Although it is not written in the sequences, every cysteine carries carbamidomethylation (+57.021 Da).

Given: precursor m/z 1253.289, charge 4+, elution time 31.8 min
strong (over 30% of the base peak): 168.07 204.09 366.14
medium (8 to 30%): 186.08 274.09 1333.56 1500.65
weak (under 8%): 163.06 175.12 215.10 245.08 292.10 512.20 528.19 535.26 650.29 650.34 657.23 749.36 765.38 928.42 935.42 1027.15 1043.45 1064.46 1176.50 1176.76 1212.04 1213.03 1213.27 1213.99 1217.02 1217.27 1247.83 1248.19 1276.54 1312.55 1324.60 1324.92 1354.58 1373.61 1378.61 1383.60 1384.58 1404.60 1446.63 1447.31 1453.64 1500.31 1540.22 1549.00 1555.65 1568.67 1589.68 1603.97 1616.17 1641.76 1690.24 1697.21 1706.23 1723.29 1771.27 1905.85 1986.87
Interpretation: AEIHGGSLINLTWTAPGDDYDHGTAHK, glycosylated (about 2134 Da of glycan, composition uncertain) (confidence 90%)
Precursor neutral mass: 5009.127 Da
Ion assignments:
* 168.07 = HexNAc-2H2O oxonium
* 186.08 = HexNAc-H2O oxonium
* 204.09 = HexNAc oxonium
* 366.14 = HexHexNAc oxonium
* 512.20 = HexHexNAcFuc oxonium
* 528.19 = Hex2HexNAc oxonium
* 650.34 = y6
* 765.38 = b8
* 928.42 = y8
* 1027.15 = Y1³⁺
* 1043.45 = y9
* 1312.55 = y12
* 1383.60 = y13
* 1540.22 = Y1²⁺
* 1641.76 = Y2²⁺

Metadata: The protease used was trypsin. The fragments were produced by HCD.